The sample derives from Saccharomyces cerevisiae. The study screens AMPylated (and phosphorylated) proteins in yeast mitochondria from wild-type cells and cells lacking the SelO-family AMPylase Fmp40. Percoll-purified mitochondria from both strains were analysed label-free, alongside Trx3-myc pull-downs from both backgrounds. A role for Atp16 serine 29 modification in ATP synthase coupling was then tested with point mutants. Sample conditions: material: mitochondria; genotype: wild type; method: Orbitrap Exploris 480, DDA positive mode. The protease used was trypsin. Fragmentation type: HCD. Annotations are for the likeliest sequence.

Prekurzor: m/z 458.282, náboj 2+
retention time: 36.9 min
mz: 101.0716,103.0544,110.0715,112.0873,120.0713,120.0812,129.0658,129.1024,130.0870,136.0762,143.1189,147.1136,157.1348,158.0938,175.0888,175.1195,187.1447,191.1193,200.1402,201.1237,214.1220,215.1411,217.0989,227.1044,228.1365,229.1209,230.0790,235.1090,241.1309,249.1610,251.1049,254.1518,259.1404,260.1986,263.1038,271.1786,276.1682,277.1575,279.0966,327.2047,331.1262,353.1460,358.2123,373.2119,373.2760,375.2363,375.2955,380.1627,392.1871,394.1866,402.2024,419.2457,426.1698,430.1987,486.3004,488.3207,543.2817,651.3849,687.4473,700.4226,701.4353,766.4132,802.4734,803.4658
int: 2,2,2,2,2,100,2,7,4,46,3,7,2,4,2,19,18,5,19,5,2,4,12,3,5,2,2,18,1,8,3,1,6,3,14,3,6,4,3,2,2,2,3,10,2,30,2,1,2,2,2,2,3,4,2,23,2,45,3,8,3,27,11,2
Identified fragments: 129.1024 is y1-H2O; 130.0870 is y1-NH3; 147.1136 is y1; 201.1237 is a2; 229.1209 is b2; 260.1986 is y2; 543.2817 is b5; 687.4473 is y6; 802.4734 is y7
Interpretation: LN[+0.9840]TNVILK - leaning
Precursor neutral mass: 914.549 Da